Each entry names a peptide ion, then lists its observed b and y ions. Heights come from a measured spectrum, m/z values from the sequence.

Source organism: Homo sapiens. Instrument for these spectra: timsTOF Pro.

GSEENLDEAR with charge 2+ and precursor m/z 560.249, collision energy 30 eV
<pre>
246.156; 522 <y2>
274.103; 507 <b3>
375.199; 611 <y3>
403.146; 404 <b4>
490.226; 419 <y4>
603.310; 488 <y5>
630.273; 286 <b6>
717.353; 719 <y6>
846.395; 1000 <y7>
975.438; 291 <y8>
</pre>

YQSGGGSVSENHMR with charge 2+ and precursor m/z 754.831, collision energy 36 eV
<pre>
292.129; 525 <b2>
379.161; 481 <b3>
557.261; 1000 <y4>
637.258; 367 <b7>
686.304; 519 <y5>
736.326; 494 <b8>
773.336; 374 <y6>
872.404; 392 <y7>
959.436; 63 <y8>
1016.458; 380 <y9>
1073.479; 411 <y10>
1130.501; 551 <y11>
1217.533; 690 <y12>
</pre>

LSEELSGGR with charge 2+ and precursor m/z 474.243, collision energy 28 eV
<pre>
289.162; 73 <y3>
330.166; 67 <b3>
376.194; 271 <y4>
459.209; 181 <b4>
489.278; 442 <y5>
572.293; 60 <b5>
618.321; 355 <y6>
747.363; 611 <y7>
834.395; 1000 <y8>
</pre>

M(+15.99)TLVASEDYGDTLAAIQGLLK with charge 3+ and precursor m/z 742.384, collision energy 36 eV
<pre>
249.090; 303 <b2>
362.174; 210 <b3>
371.745; 408 <y7 2+>
373.281; 284 <y3>
430.302; 319 <y4>
461.243; 448 <b4>
532.280; 276 <b5>
558.361; 346 <y5>
619.312; 222 <b6>
671.445; 945 <y6>
742.482; 1000 <y7>
748.355; 673 <b7>
813.519; 630 <y8>
847.436; 257 <y16 2+>
863.382; 424 <b8>
926.603; 642 <y9>
1026.445; 370 <b9>
1027.651; 343 <y10>
1083.466; 272 <b10>
1198.493; 315 <b11>
1199.699; 288 <y12>
1299.541; 432 <b12>
</pre>